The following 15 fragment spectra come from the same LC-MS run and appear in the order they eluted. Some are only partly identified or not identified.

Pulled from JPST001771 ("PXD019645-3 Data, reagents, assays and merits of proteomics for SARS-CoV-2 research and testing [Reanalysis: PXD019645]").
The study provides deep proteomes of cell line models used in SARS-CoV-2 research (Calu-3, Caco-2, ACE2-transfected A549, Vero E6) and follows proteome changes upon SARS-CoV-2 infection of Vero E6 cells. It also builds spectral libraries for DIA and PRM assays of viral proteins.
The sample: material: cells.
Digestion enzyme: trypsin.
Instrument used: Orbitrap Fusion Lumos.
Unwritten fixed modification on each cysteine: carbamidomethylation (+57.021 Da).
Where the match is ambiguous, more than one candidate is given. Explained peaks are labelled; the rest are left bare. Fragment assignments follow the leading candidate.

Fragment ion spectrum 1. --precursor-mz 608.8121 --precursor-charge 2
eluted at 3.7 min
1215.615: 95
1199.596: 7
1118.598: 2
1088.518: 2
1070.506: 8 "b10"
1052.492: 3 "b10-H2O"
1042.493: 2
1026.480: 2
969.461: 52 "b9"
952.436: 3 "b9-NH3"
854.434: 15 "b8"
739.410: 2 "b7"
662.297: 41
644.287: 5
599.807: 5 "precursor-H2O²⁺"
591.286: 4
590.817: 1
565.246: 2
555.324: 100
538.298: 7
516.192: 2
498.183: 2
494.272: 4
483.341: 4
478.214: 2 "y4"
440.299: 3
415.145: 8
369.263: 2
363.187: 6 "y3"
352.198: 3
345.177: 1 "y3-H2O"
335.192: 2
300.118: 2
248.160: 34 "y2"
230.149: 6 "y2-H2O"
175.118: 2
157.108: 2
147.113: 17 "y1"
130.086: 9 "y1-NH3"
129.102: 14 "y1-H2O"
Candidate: AKADQPKDDTK [more likely than not]
Neutral mass: 1215.610 Da

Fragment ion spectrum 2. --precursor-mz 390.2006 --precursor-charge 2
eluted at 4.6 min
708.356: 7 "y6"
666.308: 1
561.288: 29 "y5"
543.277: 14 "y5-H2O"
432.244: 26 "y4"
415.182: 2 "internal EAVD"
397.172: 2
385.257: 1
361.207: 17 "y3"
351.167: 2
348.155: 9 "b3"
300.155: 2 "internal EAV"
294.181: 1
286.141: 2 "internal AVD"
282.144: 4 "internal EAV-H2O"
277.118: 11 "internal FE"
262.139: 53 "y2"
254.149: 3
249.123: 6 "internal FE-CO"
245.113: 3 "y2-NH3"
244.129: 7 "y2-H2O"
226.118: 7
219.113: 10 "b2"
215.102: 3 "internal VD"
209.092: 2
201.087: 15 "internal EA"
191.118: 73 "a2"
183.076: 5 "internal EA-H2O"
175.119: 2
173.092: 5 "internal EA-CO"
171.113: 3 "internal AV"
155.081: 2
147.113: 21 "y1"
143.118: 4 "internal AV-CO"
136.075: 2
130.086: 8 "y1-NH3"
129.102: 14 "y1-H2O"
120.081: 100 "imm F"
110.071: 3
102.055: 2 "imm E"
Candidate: AFEAVDK [highly likely]
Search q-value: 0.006 | Neutral mass: 778.387 Da

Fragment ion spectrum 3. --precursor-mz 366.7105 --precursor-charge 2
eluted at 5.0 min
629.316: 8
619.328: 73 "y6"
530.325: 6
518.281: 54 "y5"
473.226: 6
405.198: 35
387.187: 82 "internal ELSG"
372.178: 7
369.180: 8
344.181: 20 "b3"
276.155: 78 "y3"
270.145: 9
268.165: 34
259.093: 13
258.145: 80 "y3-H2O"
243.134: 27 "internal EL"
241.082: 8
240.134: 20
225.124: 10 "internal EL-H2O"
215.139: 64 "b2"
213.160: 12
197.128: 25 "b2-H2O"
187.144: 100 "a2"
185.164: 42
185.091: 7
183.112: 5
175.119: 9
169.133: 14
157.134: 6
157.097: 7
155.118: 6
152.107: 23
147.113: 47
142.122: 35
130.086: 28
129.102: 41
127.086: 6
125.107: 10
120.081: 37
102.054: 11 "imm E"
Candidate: LTELSGI [less likely] or ITEISGL [less likely]
Neutral mass: 731.406 Da

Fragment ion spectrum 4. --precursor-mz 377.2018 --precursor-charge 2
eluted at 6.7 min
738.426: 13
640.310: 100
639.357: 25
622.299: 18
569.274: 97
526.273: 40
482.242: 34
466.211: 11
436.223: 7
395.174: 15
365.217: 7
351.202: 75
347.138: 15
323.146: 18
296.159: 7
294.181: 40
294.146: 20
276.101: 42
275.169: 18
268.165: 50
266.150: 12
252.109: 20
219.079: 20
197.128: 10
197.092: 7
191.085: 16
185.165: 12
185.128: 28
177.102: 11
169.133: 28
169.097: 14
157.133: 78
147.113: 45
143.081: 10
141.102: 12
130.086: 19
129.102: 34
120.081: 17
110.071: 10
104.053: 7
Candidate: no confident match
Neutral mass: 752.389 Da

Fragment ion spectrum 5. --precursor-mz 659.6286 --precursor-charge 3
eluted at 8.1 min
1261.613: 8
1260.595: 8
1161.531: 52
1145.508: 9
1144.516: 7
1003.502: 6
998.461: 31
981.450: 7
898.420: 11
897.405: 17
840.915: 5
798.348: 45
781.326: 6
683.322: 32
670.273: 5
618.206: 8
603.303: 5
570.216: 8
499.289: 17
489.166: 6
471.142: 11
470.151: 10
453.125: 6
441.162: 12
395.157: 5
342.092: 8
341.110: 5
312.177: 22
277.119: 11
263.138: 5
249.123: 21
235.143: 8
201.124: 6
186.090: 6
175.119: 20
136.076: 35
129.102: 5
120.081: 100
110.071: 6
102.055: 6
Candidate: no reliable match
Neutral mass: 1975.864 Da

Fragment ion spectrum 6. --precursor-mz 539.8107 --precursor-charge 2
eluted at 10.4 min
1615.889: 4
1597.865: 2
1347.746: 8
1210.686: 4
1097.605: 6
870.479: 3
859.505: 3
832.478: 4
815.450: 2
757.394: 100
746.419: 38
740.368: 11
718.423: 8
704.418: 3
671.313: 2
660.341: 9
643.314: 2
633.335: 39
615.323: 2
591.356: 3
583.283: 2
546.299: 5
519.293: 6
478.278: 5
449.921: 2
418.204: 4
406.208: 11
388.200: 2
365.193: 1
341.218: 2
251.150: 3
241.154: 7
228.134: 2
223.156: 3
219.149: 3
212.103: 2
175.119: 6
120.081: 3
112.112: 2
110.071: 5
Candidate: none found
Neutral mass: 1077.607 Da

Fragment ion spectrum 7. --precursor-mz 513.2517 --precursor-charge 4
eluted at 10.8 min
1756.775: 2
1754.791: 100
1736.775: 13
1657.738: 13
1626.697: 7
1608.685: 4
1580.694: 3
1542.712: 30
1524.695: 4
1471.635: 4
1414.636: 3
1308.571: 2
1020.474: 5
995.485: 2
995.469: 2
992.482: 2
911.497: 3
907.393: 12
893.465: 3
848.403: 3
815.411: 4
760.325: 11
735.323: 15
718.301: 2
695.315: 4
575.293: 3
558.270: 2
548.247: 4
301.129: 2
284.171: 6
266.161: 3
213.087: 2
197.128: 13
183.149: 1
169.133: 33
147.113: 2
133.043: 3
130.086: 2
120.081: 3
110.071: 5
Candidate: not identified
Neutral mass: 2048.978 Da

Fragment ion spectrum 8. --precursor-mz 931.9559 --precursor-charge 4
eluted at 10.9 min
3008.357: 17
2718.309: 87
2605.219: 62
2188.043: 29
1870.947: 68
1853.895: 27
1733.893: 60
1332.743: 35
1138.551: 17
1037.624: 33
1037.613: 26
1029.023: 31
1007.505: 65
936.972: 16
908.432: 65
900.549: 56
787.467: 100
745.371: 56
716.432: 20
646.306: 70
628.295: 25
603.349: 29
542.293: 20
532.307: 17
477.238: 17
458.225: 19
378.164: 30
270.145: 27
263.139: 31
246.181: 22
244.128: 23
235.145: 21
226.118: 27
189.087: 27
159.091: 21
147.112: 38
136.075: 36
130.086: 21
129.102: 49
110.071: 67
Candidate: unknown
Neutral mass: 3723.794 Da

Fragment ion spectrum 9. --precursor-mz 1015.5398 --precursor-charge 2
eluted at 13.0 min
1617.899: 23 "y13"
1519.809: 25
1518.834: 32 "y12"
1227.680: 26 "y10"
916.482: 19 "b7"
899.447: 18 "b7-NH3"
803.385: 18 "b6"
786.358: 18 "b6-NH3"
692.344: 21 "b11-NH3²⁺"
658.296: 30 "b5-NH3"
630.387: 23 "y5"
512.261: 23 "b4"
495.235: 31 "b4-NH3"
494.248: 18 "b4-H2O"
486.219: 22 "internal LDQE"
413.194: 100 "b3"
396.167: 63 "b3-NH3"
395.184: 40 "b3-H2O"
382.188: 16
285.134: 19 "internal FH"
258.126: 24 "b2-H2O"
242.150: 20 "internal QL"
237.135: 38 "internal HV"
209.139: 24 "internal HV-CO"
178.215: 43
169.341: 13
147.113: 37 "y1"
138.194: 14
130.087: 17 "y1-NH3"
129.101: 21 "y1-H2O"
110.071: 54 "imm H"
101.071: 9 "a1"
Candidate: QFHVYQLQQLDQELLK [highly likely]
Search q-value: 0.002 | Neutral mass: 2029.065 Da

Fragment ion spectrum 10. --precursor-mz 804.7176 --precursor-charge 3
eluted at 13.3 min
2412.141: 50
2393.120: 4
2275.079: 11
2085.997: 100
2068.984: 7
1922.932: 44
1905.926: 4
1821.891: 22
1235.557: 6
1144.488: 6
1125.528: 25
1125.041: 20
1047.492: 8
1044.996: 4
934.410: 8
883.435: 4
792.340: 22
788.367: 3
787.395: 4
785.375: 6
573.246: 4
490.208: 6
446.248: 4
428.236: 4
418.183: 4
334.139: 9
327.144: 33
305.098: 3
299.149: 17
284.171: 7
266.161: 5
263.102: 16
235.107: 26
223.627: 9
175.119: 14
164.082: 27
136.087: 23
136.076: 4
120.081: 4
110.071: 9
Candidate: no confident match
Neutral mass: 2411.131 Da

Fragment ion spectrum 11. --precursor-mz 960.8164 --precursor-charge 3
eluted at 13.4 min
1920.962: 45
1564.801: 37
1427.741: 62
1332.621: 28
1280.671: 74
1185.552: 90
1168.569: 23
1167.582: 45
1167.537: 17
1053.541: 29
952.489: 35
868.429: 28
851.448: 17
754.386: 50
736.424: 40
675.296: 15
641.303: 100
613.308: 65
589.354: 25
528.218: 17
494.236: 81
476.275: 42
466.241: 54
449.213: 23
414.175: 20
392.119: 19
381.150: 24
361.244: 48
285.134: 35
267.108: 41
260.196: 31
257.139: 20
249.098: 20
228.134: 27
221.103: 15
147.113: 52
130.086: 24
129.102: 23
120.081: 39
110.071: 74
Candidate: no confident match
Neutral mass: 2879.427 Da

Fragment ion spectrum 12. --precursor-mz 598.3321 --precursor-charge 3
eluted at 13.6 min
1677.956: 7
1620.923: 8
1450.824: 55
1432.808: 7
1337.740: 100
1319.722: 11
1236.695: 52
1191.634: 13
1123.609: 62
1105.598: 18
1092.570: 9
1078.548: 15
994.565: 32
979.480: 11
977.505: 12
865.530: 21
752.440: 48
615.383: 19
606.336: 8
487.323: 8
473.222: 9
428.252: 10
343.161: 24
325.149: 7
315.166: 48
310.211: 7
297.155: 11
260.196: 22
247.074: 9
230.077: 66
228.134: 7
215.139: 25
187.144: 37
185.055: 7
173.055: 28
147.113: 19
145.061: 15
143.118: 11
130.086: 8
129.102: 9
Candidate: not identified
Neutral mass: 1791.974 Da

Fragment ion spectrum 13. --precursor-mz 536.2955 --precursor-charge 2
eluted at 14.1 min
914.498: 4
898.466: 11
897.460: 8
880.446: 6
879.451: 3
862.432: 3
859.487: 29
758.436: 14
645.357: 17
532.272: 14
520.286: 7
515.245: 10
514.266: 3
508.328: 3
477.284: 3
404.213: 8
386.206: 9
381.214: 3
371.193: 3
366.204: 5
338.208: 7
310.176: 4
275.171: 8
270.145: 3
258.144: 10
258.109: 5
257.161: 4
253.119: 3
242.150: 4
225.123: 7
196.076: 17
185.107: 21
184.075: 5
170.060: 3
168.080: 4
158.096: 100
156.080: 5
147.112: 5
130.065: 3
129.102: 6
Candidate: none found
Neutral mass: 1070.576 Da

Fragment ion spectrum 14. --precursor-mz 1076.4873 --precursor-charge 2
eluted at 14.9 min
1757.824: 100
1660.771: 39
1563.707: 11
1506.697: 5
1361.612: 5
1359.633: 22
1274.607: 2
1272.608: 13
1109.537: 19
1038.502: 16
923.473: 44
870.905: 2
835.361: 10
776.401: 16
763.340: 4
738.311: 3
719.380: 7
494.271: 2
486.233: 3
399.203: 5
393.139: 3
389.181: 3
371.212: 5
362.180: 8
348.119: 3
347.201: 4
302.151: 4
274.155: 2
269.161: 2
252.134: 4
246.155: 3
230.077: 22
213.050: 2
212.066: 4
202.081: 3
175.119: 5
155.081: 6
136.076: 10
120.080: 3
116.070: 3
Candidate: none found
Neutral mass: 2150.960 Da

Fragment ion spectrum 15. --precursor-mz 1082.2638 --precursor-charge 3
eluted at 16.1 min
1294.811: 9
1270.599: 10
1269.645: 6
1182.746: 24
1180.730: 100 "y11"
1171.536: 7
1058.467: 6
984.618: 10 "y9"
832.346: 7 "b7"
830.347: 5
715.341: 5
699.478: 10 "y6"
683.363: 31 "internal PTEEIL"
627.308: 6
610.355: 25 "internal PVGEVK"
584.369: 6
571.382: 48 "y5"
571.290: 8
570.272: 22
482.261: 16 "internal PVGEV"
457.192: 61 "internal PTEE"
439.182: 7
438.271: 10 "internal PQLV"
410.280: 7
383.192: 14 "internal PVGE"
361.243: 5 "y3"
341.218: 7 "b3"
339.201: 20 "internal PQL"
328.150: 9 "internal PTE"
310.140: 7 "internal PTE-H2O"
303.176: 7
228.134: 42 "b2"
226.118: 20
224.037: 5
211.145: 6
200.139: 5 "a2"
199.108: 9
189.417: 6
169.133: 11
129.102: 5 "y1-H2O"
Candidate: INISEDCPQLVPTEEILIPVGEVKPITLK [highly likely]
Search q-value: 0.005 | Neutral mass: 3243.770 Da